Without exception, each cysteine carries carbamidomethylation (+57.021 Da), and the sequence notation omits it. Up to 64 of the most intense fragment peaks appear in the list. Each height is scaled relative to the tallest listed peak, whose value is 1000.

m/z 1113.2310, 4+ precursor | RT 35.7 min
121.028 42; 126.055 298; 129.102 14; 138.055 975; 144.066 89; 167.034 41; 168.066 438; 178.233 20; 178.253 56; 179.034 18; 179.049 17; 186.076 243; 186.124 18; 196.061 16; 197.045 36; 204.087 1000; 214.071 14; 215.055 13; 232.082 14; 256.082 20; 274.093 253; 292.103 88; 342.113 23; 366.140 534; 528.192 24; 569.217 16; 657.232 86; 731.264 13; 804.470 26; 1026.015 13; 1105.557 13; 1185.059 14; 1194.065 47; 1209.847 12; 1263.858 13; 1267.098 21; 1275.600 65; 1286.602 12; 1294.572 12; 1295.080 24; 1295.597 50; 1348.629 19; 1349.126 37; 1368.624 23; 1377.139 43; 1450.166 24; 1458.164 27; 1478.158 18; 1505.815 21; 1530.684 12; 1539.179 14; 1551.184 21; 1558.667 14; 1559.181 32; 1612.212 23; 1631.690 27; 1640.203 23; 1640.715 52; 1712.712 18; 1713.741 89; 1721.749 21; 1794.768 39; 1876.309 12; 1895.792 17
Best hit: no reliable match
Neutral mass: 4448.895 Da

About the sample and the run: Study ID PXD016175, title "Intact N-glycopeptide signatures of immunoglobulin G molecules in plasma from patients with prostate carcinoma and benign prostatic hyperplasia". Sample source (organism): Homo sapiens. The sample: material: blood plasma, purified IgG; clinical group: prostate carcinoma; extract: HILIC N-glycopeptide enrichment. Peptides were produced with trypsin as the protease. Instrument: Orbitrap Fusion Lumos, HCD.